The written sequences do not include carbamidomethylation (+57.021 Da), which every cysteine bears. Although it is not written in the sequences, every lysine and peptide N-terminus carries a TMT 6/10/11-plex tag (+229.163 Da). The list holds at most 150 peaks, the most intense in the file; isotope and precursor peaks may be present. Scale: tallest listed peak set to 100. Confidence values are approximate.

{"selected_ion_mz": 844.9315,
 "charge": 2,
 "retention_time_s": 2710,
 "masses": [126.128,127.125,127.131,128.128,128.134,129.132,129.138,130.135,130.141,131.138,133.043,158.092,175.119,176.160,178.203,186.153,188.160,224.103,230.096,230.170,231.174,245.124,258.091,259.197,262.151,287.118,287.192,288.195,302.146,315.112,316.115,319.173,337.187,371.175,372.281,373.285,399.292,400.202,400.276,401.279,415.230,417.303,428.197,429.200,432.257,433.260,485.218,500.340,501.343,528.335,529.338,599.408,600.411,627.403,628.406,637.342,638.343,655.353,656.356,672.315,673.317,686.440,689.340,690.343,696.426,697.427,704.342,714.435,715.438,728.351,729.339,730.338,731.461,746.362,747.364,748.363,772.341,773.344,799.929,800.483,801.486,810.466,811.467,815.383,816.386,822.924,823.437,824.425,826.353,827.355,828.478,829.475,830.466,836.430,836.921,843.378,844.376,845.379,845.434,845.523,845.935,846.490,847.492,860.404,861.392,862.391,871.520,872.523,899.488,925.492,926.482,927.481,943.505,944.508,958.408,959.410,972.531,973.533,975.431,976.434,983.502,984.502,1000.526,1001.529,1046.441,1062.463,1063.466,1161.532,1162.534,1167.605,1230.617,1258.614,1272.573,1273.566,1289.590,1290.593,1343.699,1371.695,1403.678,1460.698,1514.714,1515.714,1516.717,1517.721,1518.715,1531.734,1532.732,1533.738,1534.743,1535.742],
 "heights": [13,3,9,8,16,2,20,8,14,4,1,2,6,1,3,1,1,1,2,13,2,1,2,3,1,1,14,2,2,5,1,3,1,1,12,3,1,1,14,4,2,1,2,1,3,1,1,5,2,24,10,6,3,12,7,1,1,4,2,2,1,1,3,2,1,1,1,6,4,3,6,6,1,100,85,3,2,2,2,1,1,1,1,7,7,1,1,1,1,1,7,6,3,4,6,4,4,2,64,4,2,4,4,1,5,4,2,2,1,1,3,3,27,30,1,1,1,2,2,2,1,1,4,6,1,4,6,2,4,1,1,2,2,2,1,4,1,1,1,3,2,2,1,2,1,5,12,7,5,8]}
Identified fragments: 175.119 [y1 +R], 262.151 [y2 +S], 319.173 [y3 +G], 432.257 [y4 +L], 689.340 [y6 +PC], 746.362 [y7 +G], 861.392 [y8 +N(deam)], 975.431 [y9 +N], 1062.463 [y10 +S], 1161.532 [y11 +V], 1289.590 [y12 +Q], 287.192 [b1 +G], 400.276 [b2 +I], 528.335 [b3 +Q], 627.403 [b4 +V], 714.435 [b5 +S], 828.478 [b6 +N], 943.505 [b7 +N(deam)], 1000.526 [b8 +G], 158.092 [y1-NH3], 245.124 [y2-NH3], 302.146 [y3-NH3], 415.230 [y4-NH3], 672.315 [y6-NH3], 728.351 [y7-H2O], 729.339 [y7-NH3], 958.408 [y9-NH3], 1272.573 [y12-NH3], 696.426 [b5-H2O], 810.466 [b6-H2O], 925.492 [b7-H2O], 926.482 [b7-NH3], 983.502 [b8-NH3], 259.197 [a1], 372.281 [a2], 500.340 [a3], 599.408 [a4], 686.440 [a5], 800.483 [a6], 972.531 [a8], 230.096 [int PC-CO], 258.091 [int PC], 315.112 [int GPC], 371.175 [int PCL], 428.197 [int GPCL], 133.043 [immonium C(cam)], 230.170 [intact tag], 126.128 [reporter], 127.125 [reporter], 127.131 [reporter], 128.128 [reporter], 128.134 [reporter], 129.132 [reporter], 129.138 [reporter], 130.135 [reporter], 130.141 [reporter], 131.138 [reporter], 231.174 [intact tag M+1], 288.195 [b1 M+1], 316.115 [int GPC M+1], 373.285 [a2 M+1], 401.279 [b2 M+1], 429.200 [int GPCL M+1], 433.260 [y4 M+1], 501.343 [a3 M+1], 529.338 [b3 M+1], 600.411 [a4 M+1], 628.406 [b4 M+1], 673.317 [y6-NH3 M+1], 690.343 [y6 M+1], 715.438 [b5 M+1], 730.338 [y7-NH3 M+1], 747.364 [y7 M+1], 748.363 [y7 M+2], 801.486 [a6 M+1], 811.467 [b6-H2O M+1], 829.475 [b6 M+1], 862.391 [y8 M+1], 927.481 [b7-NH3 M+1], 944.508 [b7 M+1], 959.410 [y9-NH3 M+1], 973.533 [a8 M+1], 984.502 [b8-NH3 M+1]
Best candidate: GIQVSNN(deam)GPCLGSR [secure]
PTMs: deamidation on N7
Precursor error: -1.8 ppm
Matched intensity: 72%
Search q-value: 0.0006
Organism: Mus musculus
Observed mass: 1687.848 Da

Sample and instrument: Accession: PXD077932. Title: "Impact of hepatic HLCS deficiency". Material from Mus musculus was analysed. Conditions of this sample: run type: fraction series; material: liver; genotype: Hlcs floxed; time: 24 h fasted; tmt mix: eGFP-injected control and iCre-injected Hlcs liver knockout; fraction: 15. Digest: trypsin. How were the spectra acquired? On Orbitrap Fusion Lumos, using HCD.